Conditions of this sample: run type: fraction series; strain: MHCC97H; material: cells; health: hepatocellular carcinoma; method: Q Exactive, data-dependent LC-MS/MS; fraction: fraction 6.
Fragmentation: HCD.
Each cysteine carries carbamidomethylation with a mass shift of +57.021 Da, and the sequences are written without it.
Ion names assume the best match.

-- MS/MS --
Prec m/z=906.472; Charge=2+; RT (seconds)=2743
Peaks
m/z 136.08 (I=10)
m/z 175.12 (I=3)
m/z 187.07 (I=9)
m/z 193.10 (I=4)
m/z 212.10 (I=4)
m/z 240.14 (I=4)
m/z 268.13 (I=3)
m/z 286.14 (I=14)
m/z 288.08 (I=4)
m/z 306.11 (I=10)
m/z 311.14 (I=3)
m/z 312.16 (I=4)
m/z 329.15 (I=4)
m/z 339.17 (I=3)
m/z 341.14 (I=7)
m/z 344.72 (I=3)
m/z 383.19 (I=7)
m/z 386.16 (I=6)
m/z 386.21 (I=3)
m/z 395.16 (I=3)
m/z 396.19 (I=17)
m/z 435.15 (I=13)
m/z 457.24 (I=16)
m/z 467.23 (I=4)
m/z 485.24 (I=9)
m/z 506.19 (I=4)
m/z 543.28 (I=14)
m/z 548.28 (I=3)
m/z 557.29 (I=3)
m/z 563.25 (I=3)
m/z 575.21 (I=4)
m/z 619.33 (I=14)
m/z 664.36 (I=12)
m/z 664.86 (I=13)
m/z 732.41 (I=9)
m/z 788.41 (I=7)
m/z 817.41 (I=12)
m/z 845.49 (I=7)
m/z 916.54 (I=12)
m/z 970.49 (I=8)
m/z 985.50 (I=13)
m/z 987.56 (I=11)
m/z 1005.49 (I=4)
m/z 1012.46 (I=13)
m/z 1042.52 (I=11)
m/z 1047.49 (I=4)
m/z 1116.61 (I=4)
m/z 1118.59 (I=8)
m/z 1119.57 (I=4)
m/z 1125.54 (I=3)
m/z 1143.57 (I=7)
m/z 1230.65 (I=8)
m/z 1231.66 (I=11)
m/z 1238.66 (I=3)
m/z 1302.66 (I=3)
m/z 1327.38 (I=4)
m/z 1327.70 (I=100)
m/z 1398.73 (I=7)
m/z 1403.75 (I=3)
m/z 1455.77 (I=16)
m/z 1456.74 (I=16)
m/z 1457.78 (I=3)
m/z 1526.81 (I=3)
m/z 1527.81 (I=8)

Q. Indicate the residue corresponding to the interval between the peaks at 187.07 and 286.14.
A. The step is 99.07; valine (V) has residue mass 99.07 and matches it.

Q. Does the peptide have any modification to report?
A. No modifications to list.

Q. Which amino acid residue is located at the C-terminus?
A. The residue is arginine (R).

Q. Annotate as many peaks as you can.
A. 175.12 -> y(1) +R | 548.28 -> y(4) +LME | 619.33 -> y(5) +A | 732.41 -> y(6) +L | 845.49 -> y(7) +L | 916.54 -> y(8) +A | 987.56 -> y(9) +A | 1116.61 -> y(10) +E | 1230.65 -> y(11) +N | 1327.70 -> y(12) +P | 664.36 -> y(12)^2 | 1398.73 -> y(13) +A | 1455.77 -> y(14) +G | 1526.81 -> y(15) +A | 187.07 -> b(2) +EG | 286.14 -> b(3) +V | 485.24 -> b(6) +AGA | 268.13 -> b(3)-18 | 339.17 -> b(4)-18 | 396.19 -> b(5)-18 | 467.23 -> b(6)-18 | 457.24 -> a(6) | 212.10 -> int(PN) | 341.14 -> int(PNE) | 664.86 -> y(12)^2 iso1 | 1231.66 -> y(11) iso1

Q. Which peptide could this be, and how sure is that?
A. EGVAGAPNEAALLALMER
Estimated confidence: secure

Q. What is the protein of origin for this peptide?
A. RNA-binding protein 47 (RBM47, A0AV96), residues 24 to 41.